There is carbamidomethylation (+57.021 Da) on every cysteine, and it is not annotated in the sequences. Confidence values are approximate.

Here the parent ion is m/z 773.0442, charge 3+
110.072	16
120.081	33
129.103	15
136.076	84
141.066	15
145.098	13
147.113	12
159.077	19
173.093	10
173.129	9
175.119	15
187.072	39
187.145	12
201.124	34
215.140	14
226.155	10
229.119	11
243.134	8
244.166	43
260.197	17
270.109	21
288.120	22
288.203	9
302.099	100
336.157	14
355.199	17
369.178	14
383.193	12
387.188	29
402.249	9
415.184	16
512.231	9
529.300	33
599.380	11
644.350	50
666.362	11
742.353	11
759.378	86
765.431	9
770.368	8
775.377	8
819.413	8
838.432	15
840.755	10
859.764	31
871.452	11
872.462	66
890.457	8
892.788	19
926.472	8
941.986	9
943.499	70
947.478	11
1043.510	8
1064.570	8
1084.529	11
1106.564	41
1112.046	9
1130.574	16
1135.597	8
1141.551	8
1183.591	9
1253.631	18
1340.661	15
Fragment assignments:
m/z 120.081: F immonium
m/z 136.076: Y immonium
m/z 159.077: a2+
m/z 175.119: y1+
m/z 187.072: b2+
m/z 187.145: int. TL-CO
m/z 201.124: int. LD-CO
m/z 215.140: int. TL
m/z 229.119: int. LD
m/z 243.134: int. LE
m/z 270.109: b3-H2O+
m/z 288.120: b3+
m/z 288.203: y2+
m/z 383.193: b4-H2O+
m/z 402.249: y3+
m/z 644.350: y5+
m/z 742.353: y6-NH3+
m/z 759.378: y6+
m/z 872.462: y7+
m/z 926.472: y8-NH3+
m/z 943.499: y8+
m/z 1106.564: y9+
m/z 1253.631: y10+
m/z 1340.661: y11+
Sequence: GETLEIGNYSFYALDNQNLR
Confidence: 0.99
Modifications: none | Elemental formula: C102H153N27O35 | Precursor mass error: +3.7 ppm | Matched intensity: 53% | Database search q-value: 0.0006 | Source protein: Insulin receptor (INSR, P06213) | Taxon: Homo sapiens | Precursor neutral mass: 2316.111 Da

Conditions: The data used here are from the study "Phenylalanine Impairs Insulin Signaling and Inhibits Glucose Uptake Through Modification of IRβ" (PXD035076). Derived from Homo sapiens. Proteins were cut into peptides with trypsin. Spectra were recorded on Orbitrap Fusion Lumos using HCD fragmentation.